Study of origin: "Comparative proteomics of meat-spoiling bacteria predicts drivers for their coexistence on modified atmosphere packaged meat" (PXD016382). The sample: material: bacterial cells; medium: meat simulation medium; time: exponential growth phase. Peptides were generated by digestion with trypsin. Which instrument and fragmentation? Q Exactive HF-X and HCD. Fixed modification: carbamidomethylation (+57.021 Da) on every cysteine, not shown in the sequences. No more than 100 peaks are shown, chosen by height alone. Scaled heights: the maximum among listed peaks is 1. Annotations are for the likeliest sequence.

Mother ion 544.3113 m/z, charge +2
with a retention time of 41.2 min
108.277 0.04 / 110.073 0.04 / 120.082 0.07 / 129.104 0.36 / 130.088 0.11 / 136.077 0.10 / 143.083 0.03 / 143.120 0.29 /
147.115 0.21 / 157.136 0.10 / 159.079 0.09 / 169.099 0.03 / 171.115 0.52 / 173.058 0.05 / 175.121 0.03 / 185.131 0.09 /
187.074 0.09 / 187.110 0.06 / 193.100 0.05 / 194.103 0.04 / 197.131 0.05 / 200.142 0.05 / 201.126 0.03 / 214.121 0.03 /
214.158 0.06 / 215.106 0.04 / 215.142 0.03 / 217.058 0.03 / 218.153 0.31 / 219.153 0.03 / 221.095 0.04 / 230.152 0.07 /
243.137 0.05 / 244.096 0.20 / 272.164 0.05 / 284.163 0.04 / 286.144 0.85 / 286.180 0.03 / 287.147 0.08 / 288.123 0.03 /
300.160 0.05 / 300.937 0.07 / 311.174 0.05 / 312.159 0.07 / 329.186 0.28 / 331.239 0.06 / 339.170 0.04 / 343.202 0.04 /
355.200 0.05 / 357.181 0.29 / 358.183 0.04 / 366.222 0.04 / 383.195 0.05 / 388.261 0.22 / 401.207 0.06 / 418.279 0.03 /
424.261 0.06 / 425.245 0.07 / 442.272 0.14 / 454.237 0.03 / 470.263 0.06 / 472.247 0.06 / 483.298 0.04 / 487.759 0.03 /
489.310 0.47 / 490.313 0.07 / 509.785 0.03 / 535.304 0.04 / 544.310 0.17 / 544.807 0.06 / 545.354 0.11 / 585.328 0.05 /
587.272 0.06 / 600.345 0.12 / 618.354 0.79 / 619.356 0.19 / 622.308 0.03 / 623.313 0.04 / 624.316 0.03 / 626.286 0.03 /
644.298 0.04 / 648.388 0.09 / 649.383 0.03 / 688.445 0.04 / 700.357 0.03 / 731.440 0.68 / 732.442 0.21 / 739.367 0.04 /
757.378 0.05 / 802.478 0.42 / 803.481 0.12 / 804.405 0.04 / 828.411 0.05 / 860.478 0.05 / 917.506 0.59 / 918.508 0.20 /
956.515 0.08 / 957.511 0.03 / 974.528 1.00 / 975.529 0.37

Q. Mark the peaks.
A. 147.12 y1, 218.15 y2, 331.24 y3, 388.26 y4, 489.31 y5, 618.35 y6, 731.44 y7, 366.22 y7 2+, 802.48 y8, 917.51 y9, 974.53 y10, 171.12 b2, 286.14 b3, 357.18 b4, 470.26 b5, 700.36 b7, 757.38 b8, 129.10 y1-H2O, 130.09 y1-NH3, 200.14 y2-H2O, 201.13 y2-NH3, 600.35 y6-H2O, 956.52 y10-H2O, 339.17 b4-H2O, 739.37 b8-H2O, 143.12 a2, 329.19 a4, 442.27 a5, 535.30 p-H2O 2+, 544.31 p 2+, 157.14 int. AL-CO, 159.08 int. TG, 173.06 int. GD, 185.13 int. AL, 187.07 int. DA, 215.14 int. LE-CO, 243.14 int. LE, 244.10 int. GDA, 272.16 int. TGI, 288.12 int. ETG, 300.16 int. DAL, 343.20 int. TGIA, 401.21 int. LETG, 287.15 b3 iso1, 358.18 b4 iso1, 490.31 y5 iso1, 544.81 p 2+ iso1, 619.36 y6 iso1, 732.44 y7 iso1, 803.48 y8 iso1, 918.51 y9 iso1, 957.51 y10-H2O iso1, 975.53 y10 iso1

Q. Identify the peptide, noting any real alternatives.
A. LGDALETGIAK
Match confidence: 99%

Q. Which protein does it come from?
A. Glutamate-1-semialdehyde 2,1-aminomutase (hemL, A0AAW9JUB4, Carnobacterium maltaromaticum), residues 329 to 339.